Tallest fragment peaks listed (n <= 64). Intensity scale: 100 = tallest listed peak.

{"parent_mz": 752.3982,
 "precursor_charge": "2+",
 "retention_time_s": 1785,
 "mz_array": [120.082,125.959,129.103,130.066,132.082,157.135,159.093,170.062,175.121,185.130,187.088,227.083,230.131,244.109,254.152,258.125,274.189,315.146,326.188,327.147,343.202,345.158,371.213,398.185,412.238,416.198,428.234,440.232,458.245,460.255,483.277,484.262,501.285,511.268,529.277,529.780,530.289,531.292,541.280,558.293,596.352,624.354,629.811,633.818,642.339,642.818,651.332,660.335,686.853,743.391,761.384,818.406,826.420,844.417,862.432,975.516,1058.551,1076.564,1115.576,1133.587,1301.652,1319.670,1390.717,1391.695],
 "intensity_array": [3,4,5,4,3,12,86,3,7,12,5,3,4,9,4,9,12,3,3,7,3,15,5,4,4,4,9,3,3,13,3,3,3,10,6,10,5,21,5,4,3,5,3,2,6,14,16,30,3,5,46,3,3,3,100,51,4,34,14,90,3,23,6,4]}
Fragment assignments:
175.121 y_1
274.189 y_2
460.255 y_4
531.292 y_5
660.335 y_6
761.384 y_7
862.432 y_8
975.516 y_9
1076.564 y_10
1133.587 y_11
1319.670 y_12
1390.717 y_13
185.130 b_2
371.213 b_3
428.234 b_4
529.277 b_5
844.417 y_8-H2O
1058.551 y_10-H2O
529.780 y_10-H2O²⁺
1115.576 y_11-H2O
558.293 y_11-H2O²⁺
1301.652 y_12-H2O
651.332 y_12-H2O²⁺
686.853 y_13-H2O²⁺
511.268 b_5-H2O
624.354 b_6-H2O
157.135 a_2
501.285 a_5
743.391 prec-H2O²⁺
230.131 int. AW-CO
244.109 int. WG
258.125 int. AW
315.146 int. AWG
327.147 int. WGT-H2O
345.158 int. WGT
416.198 int. AWGT
458.245 int. WGTL
159.093 imm(W)
Likeliest peptide: IAWGTLTTEAGEVR
Certainty: almost certain, 99%
Could also be: -
Chemical formula: C66H106N18O22; Error: +5.9 ppm; Explained intensity: 87%; Bond coverage: 12 of 13; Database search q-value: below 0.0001; Order not shown by the fragments: G11-E12

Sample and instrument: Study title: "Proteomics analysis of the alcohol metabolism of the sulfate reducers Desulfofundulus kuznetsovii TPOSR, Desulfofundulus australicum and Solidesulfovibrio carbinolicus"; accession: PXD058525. Sample conditions: material: cells; genotype: wild type; treatment: electron donor: ethanol; dose: 20 mM; medium: sulfate basal medium with cobalt and vitamin B12; time: mid-exponential phase. Protease for the digest: trypsin. Instrument = Orbitrap Exploris 480; fragmentation = HCD.